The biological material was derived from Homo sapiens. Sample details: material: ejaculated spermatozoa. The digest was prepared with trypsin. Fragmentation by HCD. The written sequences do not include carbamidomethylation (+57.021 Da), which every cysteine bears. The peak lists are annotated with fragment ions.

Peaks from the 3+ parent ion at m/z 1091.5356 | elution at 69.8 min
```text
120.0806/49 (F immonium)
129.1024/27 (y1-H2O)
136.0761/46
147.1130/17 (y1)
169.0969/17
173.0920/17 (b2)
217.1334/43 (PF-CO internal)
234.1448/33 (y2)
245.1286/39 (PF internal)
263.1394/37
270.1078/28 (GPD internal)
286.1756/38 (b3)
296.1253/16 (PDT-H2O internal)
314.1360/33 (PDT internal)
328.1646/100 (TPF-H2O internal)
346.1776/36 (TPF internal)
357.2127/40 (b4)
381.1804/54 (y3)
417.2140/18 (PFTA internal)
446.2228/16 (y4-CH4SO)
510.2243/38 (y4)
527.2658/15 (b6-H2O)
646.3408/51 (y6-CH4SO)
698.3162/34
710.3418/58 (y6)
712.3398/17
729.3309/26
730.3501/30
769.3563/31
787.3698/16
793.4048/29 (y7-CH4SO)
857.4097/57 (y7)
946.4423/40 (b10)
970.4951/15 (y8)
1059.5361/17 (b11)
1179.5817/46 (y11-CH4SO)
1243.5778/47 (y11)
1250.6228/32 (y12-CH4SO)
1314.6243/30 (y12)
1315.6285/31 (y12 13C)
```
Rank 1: TAIAMGMAQALGPDTPFTAIAGSEIFSLEM(ox)SK [0.90]
Formula: C143H230N34O47S3; Calculated mass: 3271.5815 Da; Error: +1.1 ppm; Backbone bonds with an ion: 14 of 31; Protein match: RuvB-like 2 (RUVBL2, Q9Y230); Location: 84-115; Organism: Homo sapiens; Measured neutral mass: 3271.585 Da; Residues the ladder does not order: T1-A2, M5-A10, G12-I20, G22-E24, S27-L28